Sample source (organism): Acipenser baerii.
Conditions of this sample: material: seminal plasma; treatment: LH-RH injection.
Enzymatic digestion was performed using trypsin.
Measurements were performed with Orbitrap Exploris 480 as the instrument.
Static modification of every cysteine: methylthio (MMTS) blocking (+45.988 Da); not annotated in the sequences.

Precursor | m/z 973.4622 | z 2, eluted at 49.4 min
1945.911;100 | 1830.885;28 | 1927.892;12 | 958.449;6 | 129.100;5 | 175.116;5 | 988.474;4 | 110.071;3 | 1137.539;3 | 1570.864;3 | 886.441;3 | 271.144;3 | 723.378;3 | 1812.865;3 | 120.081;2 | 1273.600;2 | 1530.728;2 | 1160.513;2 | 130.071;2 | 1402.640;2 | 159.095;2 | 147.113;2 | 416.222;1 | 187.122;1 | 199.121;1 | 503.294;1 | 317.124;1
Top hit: DGSRKELSDYLSCSLAR
Posterior probability: 0.90
Modified residues: only the fixed ones; Formula: C79H132N24O29S2; Precursor error: +3.3 ppm; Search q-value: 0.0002; Observed mass: 1944.910 Da; Residues whose order the peaks leave open: G2-R4, S8-D9, Y10-A16
Fragment matches: y1 175.116, y8 958.449, y10 1160.513, y11 1273.600, y12 1402.640, y13 1530.728, y16 1830.885, b9 988.474, y16-18 1812.865, parent 1945.911